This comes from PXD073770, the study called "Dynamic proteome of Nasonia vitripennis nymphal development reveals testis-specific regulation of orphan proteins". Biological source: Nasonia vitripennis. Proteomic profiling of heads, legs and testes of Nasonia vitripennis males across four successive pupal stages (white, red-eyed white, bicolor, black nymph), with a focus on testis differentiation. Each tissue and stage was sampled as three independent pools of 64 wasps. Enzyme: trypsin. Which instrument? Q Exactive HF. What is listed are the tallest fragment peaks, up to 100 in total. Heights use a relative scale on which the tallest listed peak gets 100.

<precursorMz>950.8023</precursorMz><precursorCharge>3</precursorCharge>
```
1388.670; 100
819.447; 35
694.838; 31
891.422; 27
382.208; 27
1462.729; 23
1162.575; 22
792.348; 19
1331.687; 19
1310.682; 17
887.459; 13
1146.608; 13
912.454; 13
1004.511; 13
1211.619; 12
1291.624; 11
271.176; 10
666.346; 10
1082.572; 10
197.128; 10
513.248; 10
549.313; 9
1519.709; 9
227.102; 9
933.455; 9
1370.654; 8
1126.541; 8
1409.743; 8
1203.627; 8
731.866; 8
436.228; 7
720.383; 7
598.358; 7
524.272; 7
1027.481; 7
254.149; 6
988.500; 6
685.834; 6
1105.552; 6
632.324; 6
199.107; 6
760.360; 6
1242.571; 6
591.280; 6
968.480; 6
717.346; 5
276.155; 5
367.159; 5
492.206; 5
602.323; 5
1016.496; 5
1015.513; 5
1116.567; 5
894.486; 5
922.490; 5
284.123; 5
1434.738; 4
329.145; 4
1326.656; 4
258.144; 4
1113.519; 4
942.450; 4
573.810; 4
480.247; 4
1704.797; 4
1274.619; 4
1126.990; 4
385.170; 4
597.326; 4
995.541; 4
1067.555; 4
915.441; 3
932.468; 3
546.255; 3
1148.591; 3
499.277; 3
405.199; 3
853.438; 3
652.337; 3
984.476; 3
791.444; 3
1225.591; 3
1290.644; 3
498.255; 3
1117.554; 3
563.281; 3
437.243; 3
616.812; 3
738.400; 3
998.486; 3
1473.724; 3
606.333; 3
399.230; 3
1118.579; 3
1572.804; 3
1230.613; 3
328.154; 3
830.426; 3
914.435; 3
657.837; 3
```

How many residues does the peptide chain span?
26 residues.

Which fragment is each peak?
{"y2": 276.155, "y3": 405.199, "y5": 632.324, "y6": 792.348, "y7": 891.422, "y8": 1004.511, "y9": 1105.552, "y10": 1162.575, "y11": 1291.624, "y12": 1388.670, "y12++": 694.838, "y13": 1519.709, "y13++": 760.360, "y15": 1704.797, "b4": 436.228, "b5": 549.313, "b6": 606.333, "b7": 720.383, "b8": 819.447, "b10++": 524.272, "b11": 1146.608, "b11++": 573.810, "b12": 1203.627, "b12++": 602.323, "b13": 1331.687, "b13++": 666.346, "b14": 1462.729, "b14++": 731.866, "y2-H2O": 258.144, "y12-H2O": 1370.654, "y12-H2O++": 685.834, "y17-NH3++": 942.450, "b9-H2O": 932.468, "b9-NH3": 933.455, "b13-NH3++": 657.837, "b18-NH3++": 915.441, "a3": 271.176, "a14": 1434.738, "internal PV": 197.128, "internal PE-CO": 199.107, "internal PE": 227.102, "internal PVG": 254.149, "internal PEG": 284.123, "internal PVGQ": 382.208, "internal PEGT": 385.170, "internal PEGTI": 498.255, "internal PVGQM": 513.248, "internal PEGTIV": 597.326}

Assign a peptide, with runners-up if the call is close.
ANLHIGNVMPVGQMPEGTIVC[+57.0215]NLEEK
ID confidence: 99%
Apparently also in the isolation window: AGAEYVVESTGVFTTIEK (2+, m/z 950.98): b4 329.145, b5 492.206, b6 591.280, y6 738.400, y8 894.486, y9 995.541, y10 1082.572, y11 1211.619, y12 1310.682, y13 1409.743, y14 1572.804